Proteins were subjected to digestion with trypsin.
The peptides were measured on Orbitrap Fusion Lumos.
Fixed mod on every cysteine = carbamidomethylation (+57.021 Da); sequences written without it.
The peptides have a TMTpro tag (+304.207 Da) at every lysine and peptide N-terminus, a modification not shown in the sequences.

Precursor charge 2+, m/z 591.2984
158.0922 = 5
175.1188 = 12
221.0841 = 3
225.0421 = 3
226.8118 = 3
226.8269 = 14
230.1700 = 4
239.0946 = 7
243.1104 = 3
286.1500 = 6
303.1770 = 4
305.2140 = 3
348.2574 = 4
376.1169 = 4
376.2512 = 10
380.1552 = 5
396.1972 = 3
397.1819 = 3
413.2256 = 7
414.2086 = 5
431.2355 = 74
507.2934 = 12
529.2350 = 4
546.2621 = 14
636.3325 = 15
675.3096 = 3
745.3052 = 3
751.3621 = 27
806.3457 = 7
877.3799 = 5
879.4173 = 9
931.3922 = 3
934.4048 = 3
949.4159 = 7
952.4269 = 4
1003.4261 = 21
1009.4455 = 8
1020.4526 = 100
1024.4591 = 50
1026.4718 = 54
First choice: AMEDQQR
Confidence in the match: 99%
Modifications: only the fixed ones
Molecular formula: C41[13C]7H81N13[15N]2O17S
Theoretical neutral mass: 1180.5831 Da
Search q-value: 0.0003
Observed mass: 1180.582 Da
Residues the ladder does not order: none
Peaks accounted for: 158.0922 -> y1-NH3; 175.1188 -> y1; 286.1500 -> y2-NH3; 303.1770 -> y2; 305.2140 -> cleaved tag; 348.2574 -> a1; 376.1169 -> int(MED); 376.2512 -> b1; 413.2256 -> y3-H2O; 414.2086 -> y3-NH3; 431.2355 -> y3; 507.2934 -> b2; 529.2350 -> y4-NH3; 546.2621 -> y4; 636.3325 -> b3; 675.3096 -> y5; 751.3621 -> b4; 806.3457 -> y6; 879.4173 -> b5